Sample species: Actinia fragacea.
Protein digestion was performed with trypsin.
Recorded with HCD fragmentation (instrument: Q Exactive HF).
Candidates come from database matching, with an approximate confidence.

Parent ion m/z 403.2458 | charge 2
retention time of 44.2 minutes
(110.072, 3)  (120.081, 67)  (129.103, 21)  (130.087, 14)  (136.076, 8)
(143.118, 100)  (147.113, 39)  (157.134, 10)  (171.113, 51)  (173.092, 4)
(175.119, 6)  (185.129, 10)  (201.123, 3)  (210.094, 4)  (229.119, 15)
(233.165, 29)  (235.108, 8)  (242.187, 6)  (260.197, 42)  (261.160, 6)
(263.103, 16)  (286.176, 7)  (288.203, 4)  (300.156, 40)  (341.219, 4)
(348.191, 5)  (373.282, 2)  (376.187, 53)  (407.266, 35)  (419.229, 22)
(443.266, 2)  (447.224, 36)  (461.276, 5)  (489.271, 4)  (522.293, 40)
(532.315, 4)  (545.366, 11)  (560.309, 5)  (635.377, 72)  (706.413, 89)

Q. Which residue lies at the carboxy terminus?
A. Lysine [K].

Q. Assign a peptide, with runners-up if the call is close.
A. VAIDFIK
Probability correct: 99%

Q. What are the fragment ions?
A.
120.081  imm F
129.103  y1-H2O
130.087  y1-NH3
143.118  a2
147.113  y1
157.134  int. AI-CO
171.113  b2
185.129  int. AI
201.123  int. ID-CO
229.119  int. ID
233.165  int. FI-CO
235.108  int. DF-CO
242.187  y2-H2O
260.197  y2
261.160  int. FI
263.103  int. DF
300.156  int. AID
376.187  int. IDF
407.266  y3
447.224  int. AIDF
489.271  int. IDFI
522.293  y4
635.377  y5
706.413  y6

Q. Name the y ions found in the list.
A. y1, y2, y3, y4, y5 and y6.